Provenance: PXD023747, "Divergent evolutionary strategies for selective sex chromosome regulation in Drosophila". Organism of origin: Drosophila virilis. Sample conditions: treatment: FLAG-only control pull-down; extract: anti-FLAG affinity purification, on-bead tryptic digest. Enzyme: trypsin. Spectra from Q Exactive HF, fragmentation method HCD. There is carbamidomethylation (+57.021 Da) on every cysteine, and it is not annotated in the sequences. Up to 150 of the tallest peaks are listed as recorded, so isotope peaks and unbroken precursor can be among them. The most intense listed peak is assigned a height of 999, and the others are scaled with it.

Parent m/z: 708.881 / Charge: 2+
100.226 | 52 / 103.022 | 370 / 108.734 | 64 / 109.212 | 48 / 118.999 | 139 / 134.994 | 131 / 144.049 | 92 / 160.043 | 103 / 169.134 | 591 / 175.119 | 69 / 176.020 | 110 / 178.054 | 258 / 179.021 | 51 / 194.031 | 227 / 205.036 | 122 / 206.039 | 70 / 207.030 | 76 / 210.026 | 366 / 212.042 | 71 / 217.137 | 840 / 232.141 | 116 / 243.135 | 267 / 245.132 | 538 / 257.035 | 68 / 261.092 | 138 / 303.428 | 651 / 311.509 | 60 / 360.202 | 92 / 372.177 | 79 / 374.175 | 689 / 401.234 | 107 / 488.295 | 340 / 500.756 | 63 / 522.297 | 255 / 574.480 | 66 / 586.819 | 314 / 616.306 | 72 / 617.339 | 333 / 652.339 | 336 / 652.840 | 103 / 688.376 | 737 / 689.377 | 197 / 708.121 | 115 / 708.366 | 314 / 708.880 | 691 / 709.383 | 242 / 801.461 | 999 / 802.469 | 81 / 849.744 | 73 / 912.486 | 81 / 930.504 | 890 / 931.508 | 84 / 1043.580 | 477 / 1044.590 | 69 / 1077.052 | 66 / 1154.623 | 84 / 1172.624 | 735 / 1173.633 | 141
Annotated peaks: 175.119 y1, 217.137 a2, 232.141 y2, 243.135 internal EL, 245.132 b2, 261.092 internal ME, 360.202 y3, 372.177 internal ELE, 374.175 b3, 401.234 y7²⁺, 488.295 y4, 522.297 y9²⁺, 586.819 y10²⁺, 616.306 b5, 617.339 y5, 652.339 y11²⁺, 652.840 y11²⁺ 13C, 688.376 y6, 689.377 y6 13C, 708.880 parent²⁺, 709.383 parent²⁺ 13C, 801.461 y7, 802.469 y7 13C, 912.486 y8-H2O, 930.504 y8, 931.508 y8 13C, 1043.580 y9, 1044.590 y9 13C, 1154.623 y10-H2O, 1172.624 y10, 1173.633 y10 13C
Candidate: LMELELAEKQGR - 99%
PTMs: none
Chemical formula: C60H105N17O20S
Calculated monoisotopic mass: 1415.7442 Da
Explained intensity: 70%
Bond coverage: 11 of 11
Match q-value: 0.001
From protein: M-phase phosphoprotein 6 (Dvir\GJ16137, B4MDN7)
Position in protein: 83-94
Measured neutral mass: 1415.747 Da
Order taken from the database: none